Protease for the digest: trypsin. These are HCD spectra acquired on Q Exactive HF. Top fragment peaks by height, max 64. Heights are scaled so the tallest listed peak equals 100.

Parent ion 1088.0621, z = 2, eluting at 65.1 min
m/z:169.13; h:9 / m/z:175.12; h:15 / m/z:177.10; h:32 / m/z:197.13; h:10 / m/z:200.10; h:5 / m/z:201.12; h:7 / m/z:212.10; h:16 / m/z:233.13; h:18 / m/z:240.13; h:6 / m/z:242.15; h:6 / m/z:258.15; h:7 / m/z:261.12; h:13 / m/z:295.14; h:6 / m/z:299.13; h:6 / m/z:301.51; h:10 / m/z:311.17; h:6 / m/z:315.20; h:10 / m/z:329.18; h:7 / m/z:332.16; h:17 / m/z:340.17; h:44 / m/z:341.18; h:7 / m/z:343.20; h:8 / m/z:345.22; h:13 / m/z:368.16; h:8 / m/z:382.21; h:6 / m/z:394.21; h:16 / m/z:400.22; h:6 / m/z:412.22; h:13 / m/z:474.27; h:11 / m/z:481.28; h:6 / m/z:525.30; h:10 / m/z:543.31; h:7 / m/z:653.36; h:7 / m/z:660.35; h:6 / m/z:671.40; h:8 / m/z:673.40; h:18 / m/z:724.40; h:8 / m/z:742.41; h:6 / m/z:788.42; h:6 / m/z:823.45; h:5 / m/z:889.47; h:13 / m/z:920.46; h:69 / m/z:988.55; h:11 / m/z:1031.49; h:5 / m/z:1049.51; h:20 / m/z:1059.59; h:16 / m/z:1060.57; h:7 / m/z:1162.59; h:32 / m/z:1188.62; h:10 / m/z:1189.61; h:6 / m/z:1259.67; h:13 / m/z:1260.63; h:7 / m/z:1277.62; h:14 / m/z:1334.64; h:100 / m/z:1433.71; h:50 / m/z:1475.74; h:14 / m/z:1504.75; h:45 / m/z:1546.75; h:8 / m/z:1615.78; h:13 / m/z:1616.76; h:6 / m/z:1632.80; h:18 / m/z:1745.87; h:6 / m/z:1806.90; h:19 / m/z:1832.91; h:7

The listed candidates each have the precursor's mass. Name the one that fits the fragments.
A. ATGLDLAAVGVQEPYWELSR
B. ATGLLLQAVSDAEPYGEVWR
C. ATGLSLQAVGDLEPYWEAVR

Option C. The b and y ion matches total 3 for A, 3 for B and 17 for C.

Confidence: very strong, 99%
Assignments: 175.12 [y1], 345.22 [y3], 474.27 [y4], 660.35 [y5], 920.46 [y7], 1049.51 [y8], 1162.59 [y9], 1277.62 [y10], 1334.64 [y11], 1433.71 [y12], 1504.75 [y13], 1632.80 [y14], 1745.87 [y15], 1832.91 [y16], 343.20 [b4], 543.31 [b6], 742.41 [b8], 1031.49 [y8-18], 1615.78 [y14-17], 212.10 [b3-18], 412.22 [b5-18], 525.30 [b6-18], 653.36 [b7-18], 724.40 [b8-18], 315.20 [a4], 200.10 [int(QA)], 201.12 [int(LS)], 233.13 [int(PY-28)], 240.13 [int(GLS-18)], 242.15 [int(LQ)], 258.15 [int(GLS)], 261.12 [int(PY)], 311.17 [int(SLQ-18)], 329.18 [int(SLQ)], 400.22 [int(SLQA)]